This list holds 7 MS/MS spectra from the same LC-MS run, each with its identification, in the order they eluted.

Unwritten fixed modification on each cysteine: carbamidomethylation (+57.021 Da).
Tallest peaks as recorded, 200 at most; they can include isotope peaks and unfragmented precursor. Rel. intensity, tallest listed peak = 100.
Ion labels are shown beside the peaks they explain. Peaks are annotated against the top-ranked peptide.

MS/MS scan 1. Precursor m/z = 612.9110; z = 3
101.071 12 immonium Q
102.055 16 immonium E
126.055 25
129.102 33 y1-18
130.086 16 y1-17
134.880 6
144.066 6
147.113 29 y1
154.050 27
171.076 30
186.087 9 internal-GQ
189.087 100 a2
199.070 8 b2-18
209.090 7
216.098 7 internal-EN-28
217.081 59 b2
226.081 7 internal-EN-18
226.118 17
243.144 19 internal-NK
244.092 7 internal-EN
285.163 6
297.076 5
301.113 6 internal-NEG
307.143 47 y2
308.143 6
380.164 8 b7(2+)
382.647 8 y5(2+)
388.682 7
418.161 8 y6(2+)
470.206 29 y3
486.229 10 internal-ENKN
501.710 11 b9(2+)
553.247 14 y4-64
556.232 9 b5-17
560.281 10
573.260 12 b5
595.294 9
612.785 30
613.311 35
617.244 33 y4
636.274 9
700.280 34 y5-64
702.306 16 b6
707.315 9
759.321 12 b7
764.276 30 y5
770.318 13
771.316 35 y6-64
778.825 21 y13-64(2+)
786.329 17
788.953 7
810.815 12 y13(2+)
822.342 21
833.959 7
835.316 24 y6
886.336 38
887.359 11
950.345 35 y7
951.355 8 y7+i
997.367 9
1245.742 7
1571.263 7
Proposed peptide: SENKNEGQDAM[Oxidation]M[Oxidation]YCK (secure, 99%)
Mass error: -0.7 ppm; Share of listed intensity explained: 66%; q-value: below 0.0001; Order taken from the database: S1-E2, N3-N5

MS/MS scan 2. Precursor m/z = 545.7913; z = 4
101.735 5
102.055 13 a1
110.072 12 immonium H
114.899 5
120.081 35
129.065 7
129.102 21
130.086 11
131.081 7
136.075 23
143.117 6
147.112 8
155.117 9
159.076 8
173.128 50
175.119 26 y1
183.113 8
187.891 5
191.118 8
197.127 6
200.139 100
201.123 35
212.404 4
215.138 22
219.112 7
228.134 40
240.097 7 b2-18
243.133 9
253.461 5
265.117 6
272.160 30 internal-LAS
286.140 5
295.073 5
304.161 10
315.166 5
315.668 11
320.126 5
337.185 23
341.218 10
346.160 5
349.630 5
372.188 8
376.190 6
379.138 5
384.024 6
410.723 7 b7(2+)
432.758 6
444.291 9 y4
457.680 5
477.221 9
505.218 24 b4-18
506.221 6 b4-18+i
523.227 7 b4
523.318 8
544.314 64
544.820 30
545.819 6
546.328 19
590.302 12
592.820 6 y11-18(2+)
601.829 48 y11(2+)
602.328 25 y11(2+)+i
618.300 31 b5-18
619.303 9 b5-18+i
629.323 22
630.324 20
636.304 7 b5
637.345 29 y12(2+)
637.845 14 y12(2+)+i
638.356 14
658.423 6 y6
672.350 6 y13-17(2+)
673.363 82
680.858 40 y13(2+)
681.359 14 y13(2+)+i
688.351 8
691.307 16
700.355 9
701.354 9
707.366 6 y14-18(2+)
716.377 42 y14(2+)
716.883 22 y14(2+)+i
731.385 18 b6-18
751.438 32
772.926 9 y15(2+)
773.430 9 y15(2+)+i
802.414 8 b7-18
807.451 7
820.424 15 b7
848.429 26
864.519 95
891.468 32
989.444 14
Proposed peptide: EQQHLLASADTGRDLTGVLR (probable, 90%)
Mass error: +0.7 ppm; Share of listed intensity explained: 31%; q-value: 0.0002; Order taken from the database: E1-H4, D10-D14, L15-T16, G17-L19

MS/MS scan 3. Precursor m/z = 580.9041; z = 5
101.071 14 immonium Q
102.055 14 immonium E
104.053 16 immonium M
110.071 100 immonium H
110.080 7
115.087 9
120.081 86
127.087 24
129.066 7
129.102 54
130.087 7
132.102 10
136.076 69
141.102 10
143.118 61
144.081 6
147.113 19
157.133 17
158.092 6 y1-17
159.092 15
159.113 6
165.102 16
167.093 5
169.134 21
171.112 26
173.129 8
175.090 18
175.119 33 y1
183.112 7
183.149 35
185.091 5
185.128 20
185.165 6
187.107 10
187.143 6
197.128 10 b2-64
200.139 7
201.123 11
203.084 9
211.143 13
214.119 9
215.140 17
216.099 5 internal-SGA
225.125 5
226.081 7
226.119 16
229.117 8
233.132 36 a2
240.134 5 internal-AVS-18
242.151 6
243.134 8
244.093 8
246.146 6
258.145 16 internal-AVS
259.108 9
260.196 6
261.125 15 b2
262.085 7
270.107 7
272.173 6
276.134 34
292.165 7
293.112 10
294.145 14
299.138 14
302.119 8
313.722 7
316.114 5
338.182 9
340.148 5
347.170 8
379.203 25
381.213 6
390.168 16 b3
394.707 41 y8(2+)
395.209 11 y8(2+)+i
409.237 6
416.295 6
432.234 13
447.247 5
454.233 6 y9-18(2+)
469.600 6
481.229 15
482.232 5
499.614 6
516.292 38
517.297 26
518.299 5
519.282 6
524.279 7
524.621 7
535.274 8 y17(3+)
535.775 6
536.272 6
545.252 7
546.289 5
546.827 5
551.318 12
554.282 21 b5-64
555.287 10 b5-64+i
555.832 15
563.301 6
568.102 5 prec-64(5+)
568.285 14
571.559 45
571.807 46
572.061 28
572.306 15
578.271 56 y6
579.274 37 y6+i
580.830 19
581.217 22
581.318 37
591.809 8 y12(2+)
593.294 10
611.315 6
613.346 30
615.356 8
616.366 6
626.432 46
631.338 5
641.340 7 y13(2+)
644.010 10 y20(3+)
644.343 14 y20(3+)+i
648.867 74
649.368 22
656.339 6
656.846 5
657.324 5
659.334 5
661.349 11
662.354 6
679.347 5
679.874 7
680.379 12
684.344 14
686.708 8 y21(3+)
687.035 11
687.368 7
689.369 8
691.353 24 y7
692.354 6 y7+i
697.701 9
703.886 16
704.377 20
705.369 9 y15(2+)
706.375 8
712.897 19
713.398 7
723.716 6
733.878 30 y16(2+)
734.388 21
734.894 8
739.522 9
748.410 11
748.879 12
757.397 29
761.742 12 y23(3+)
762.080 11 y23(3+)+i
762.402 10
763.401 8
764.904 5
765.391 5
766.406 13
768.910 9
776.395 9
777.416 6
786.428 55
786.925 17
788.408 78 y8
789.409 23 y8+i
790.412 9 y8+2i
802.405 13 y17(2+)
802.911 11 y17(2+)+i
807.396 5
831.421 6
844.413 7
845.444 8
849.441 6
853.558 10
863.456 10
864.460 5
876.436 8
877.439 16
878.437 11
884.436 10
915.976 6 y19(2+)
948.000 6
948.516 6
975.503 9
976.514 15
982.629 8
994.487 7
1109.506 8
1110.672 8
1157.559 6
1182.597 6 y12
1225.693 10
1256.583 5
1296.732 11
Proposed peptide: M[Oxidation]LEIDPQKVNIHGGAVSLGHPIGMSGAR (probable, 90%)
Mass error: +1.5 ppm; Share of listed intensity explained: 26%; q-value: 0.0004; Order taken from the database: M1-L2, I4-D5, P6-Q7, N10-I11, G14-A15, S17-H20, G23-A27

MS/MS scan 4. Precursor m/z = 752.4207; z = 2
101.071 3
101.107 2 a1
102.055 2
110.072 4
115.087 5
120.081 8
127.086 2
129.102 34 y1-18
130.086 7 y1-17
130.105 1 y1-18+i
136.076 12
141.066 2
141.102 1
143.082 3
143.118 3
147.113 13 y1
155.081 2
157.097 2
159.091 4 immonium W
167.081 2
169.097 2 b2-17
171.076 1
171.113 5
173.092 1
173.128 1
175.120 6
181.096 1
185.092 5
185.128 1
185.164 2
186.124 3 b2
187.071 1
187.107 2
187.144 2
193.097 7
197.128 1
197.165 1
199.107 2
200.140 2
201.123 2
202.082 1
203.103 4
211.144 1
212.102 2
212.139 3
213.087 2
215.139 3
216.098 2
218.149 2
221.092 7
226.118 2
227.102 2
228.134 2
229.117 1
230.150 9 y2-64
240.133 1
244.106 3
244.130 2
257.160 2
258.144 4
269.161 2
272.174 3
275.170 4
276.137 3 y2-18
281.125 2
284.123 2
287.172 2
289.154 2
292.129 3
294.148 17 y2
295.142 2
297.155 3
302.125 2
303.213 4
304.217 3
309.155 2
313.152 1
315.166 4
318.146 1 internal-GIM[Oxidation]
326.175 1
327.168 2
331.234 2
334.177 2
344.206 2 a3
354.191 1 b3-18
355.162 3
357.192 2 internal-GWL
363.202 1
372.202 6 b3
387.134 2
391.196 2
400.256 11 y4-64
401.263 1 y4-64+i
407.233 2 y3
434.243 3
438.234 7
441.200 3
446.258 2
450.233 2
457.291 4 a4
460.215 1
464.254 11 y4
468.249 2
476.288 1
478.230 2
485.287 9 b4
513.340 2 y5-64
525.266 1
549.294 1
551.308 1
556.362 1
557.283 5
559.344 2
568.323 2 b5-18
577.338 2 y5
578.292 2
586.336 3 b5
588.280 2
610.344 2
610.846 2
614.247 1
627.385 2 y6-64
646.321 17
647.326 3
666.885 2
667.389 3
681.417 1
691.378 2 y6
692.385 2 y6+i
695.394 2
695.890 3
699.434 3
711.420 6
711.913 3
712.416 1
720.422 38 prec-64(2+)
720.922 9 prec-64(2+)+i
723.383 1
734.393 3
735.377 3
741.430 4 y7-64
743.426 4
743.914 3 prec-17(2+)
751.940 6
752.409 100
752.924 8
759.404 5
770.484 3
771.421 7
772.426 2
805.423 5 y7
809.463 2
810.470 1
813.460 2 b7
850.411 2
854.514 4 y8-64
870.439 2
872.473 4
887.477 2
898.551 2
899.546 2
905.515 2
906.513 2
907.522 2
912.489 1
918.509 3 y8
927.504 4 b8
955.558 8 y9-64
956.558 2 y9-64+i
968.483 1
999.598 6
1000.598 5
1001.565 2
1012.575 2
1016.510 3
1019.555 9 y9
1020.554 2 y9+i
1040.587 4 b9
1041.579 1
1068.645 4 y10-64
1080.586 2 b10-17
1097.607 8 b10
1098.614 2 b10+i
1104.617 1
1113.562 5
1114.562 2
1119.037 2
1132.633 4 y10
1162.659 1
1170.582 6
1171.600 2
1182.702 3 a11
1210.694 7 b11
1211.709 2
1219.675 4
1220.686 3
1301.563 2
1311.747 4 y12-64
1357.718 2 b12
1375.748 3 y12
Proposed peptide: KGWLTINNIGIM[Oxidation]K (secure, 99%)
Mass error: -0.7 ppm; Share of listed intensity explained: 37%; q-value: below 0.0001; Order taken from the database: none

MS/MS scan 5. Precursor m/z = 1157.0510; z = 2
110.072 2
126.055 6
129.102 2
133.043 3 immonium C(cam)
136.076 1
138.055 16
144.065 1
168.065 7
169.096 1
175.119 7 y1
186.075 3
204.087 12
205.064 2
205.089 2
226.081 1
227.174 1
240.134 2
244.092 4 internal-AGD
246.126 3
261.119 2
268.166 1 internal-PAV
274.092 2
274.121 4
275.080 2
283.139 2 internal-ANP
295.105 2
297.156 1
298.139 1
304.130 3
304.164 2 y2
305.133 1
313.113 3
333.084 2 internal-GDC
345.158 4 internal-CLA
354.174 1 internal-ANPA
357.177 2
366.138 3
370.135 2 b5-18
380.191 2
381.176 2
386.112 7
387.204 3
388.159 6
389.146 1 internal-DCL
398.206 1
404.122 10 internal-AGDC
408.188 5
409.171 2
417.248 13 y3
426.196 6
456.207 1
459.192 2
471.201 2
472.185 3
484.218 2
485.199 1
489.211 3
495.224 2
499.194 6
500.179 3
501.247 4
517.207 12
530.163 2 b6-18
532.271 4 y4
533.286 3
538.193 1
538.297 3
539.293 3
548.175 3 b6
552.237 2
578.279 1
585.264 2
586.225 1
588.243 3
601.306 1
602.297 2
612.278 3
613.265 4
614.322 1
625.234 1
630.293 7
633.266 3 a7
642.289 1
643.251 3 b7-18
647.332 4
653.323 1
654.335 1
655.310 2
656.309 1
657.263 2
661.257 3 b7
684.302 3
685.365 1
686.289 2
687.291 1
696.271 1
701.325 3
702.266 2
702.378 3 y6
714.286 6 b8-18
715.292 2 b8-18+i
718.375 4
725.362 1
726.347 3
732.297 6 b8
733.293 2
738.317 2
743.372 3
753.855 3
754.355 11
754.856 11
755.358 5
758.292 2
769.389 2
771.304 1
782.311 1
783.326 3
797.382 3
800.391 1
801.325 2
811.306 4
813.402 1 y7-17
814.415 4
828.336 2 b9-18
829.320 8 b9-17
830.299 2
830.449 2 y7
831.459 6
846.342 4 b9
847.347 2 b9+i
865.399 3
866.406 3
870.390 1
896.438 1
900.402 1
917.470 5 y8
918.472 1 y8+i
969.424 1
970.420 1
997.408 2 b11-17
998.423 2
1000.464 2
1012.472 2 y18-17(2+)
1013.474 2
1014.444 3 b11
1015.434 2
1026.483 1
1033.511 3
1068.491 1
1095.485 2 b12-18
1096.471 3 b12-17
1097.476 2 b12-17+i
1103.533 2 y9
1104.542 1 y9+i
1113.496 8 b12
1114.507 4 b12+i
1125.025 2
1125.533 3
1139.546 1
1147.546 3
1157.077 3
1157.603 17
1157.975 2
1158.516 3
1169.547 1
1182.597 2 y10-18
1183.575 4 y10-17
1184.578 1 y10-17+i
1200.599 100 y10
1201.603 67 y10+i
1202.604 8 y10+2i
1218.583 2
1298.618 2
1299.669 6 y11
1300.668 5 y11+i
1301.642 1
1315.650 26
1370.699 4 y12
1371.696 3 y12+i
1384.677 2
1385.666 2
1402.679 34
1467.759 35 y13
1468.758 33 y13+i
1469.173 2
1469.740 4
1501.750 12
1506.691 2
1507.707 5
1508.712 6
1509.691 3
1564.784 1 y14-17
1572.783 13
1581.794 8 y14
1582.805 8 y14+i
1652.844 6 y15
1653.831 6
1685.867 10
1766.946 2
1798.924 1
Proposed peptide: GSAGDCLANPAVPWSQGIDIER (secure, 99%)
Mass error: +0.8 ppm; Share of listed intensity explained: 46%; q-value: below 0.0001; Order taken from the database: G1-C6, G17-I18

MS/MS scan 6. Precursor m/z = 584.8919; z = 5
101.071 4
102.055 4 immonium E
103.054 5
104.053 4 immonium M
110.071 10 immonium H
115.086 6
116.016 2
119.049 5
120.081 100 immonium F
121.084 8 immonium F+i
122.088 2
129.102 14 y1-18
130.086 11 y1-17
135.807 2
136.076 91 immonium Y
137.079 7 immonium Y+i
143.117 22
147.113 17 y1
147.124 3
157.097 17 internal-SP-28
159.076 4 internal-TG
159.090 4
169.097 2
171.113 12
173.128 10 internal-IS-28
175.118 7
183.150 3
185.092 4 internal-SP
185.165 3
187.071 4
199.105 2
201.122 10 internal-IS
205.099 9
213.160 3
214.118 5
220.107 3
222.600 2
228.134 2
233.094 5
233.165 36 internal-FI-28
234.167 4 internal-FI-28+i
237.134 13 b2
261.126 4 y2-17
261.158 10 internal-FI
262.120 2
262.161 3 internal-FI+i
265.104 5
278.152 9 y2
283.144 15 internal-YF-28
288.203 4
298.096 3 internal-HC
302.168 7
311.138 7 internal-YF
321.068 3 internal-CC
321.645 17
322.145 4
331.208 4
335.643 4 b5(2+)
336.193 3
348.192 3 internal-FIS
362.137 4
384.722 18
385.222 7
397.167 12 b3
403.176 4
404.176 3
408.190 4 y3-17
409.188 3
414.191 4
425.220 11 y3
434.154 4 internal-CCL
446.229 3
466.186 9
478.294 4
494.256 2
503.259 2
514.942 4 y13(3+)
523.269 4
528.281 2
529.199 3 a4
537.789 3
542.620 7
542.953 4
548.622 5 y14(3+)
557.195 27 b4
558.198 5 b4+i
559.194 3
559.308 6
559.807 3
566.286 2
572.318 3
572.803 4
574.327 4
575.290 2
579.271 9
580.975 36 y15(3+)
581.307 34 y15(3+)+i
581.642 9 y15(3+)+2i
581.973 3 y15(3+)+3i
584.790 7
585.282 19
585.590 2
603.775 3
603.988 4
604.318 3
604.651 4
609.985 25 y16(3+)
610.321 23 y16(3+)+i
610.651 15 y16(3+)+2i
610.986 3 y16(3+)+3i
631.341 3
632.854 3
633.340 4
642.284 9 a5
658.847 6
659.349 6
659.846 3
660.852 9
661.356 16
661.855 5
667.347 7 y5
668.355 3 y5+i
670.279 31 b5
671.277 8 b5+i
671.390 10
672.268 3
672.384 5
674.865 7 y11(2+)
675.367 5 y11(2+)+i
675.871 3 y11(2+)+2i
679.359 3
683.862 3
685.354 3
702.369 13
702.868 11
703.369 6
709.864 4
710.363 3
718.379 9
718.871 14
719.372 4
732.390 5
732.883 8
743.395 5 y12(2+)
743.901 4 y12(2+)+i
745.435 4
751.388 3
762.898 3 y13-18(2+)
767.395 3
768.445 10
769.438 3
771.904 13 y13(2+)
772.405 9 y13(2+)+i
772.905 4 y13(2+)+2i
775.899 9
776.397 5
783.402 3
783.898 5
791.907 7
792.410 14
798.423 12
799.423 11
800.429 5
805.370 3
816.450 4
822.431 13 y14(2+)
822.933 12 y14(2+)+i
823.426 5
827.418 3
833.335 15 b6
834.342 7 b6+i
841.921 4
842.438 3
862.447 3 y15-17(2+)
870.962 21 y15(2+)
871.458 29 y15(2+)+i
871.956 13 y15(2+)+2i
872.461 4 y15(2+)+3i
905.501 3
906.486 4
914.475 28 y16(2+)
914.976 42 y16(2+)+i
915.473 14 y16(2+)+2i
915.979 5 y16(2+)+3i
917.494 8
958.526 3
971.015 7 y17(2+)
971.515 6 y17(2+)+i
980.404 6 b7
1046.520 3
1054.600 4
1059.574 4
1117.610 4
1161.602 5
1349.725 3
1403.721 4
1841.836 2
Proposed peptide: VHCCLYFISPTGHSLRPLDLEFMK (secure, 99%)
Mass error: -0.1 ppm; Share of listed intensity explained: 60%; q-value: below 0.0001; Order taken from the database: V1-H2, S14-D19, L20-E21

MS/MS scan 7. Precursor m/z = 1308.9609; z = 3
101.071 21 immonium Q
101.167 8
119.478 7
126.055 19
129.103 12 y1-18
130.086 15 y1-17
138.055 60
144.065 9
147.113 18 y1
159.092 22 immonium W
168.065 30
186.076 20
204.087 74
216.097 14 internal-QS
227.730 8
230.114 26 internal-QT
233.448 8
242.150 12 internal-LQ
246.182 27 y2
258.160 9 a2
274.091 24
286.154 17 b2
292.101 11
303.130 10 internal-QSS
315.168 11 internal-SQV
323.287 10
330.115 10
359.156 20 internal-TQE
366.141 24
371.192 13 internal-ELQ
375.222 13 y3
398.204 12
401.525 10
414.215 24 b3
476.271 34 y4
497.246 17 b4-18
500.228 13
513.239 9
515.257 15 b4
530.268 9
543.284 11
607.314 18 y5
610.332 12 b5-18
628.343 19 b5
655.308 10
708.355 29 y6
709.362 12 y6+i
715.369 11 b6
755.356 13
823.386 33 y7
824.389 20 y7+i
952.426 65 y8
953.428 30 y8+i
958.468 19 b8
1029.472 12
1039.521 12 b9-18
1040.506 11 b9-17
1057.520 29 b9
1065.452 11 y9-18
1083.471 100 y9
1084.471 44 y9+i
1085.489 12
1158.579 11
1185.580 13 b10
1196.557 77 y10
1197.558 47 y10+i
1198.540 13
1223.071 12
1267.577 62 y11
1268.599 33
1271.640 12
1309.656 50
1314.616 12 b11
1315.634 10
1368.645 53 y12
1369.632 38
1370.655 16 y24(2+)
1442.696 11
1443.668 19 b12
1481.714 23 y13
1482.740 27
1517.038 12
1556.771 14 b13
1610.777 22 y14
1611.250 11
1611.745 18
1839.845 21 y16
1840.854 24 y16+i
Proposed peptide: WVQTLSDQVQEELQSSQVTQELTALMEDTMTEVK (secure, 99%)
Mass error: -1.2 ppm; Share of listed intensity explained: 64%; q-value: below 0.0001; Order taken from the database: W1-V2, D7-Q8, Q14-V18, T19-Q20

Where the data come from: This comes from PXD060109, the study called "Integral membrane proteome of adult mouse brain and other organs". organism=Mus musculus. The sample: genotype: wild type; material: forebrain; extract: integral membrane fraction (carbonate-extracted); time: adult. The digest was prepared with trypsin.